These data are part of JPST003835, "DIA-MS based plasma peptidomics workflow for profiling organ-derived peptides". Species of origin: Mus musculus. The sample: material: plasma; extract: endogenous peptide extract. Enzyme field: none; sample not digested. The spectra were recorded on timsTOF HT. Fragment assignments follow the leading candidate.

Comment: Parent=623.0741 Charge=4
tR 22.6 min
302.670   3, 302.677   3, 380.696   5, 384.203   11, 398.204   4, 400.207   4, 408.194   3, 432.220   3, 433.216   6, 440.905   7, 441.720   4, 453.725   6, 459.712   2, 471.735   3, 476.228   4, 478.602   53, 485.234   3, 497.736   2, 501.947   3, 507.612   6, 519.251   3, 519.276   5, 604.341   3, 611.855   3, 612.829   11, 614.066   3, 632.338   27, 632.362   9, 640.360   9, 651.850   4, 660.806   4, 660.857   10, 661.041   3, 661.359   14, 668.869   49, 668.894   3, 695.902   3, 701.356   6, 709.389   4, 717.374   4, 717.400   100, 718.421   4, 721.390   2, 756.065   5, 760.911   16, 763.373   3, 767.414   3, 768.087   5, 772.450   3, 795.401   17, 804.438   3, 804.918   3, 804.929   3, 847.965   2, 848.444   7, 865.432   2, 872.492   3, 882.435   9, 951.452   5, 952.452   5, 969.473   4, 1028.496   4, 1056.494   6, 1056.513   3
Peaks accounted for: y6+ at 632.362 | y11++ at 611.855 | y12++ +G at 640.360 | y13++ +G at 668.869 | y14++ +P at 717.400 | y14+++ at 478.602 | y15++ +S at 760.911 | y15+++ at 507.612 | y16++ +S at 804.438 | b4+ at 432.220 | b5+ +S at 519.251 | b6+ +L at 632.338 | b7+ +Y at 795.401 | b7++ at 398.204 | b8+ +S at 882.435 | b8++ at 441.720 | b9+ +S at 969.473 | b9++ at 485.234 | b10+ +S at 1056.494 | y8-NH3+ at 872.492 | b9-H2O+ at 951.452 | b9-NH3+ at 952.452 | b9-H2O++ at 476.228 | b14-H2O++ at 660.806 | a6+ at 604.341 | a10+ at 1028.496
Candidate: STSRSLYSSSPGGAYVTRSSAVRL
Match confidence: fairly high, 90%
Other possibilities: none close
Modifications: none
Elemental formula: C105H173N33O37
Mass error: +0.1 ppm
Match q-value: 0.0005
Order taken from the database: S1-R4, A14-R18, S19-L24